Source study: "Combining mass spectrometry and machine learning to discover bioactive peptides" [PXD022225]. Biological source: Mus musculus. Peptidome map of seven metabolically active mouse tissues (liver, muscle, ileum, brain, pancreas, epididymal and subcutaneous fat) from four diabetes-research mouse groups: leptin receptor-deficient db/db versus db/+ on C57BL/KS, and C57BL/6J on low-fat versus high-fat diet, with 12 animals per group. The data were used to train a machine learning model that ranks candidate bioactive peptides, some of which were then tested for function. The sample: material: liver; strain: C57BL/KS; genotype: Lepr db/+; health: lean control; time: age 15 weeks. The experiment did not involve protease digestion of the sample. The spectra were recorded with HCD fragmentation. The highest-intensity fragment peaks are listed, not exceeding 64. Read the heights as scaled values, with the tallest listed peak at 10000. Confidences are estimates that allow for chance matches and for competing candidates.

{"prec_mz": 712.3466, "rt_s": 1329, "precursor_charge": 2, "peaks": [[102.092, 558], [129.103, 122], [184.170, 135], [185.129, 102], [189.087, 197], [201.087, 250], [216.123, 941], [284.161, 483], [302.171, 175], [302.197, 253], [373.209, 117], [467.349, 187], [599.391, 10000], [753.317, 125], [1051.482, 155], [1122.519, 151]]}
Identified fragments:
y7+ 753.317
y10+ +AQV 1051.482
y11+ +A 1122.519
b2+ +ST 189.087
b3+ +I 302.171
b4+ +A 373.209
y2-H2O+ 201.087
b3-H2O+ 284.161
Best candidate: STIAAQVHDGPQEA
Conf.: very likely
Next best: nothing close
Mods: none
Molecular formula: C59H94N18O23
Monoisotopic mass: 1422.6739 Da
Mass error: +3.3 ppm
Matched intensity: 12%
Backbone bonds with an ion: 4 of 13
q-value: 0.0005
Protein: Polymeric immunoglobulin receptor (Pigr, O70570)
Taxon: Mus musculus
Measured neutral mass: 1422.679 Da
Order taken from the database: S1-T2, A5-V7, H8-A14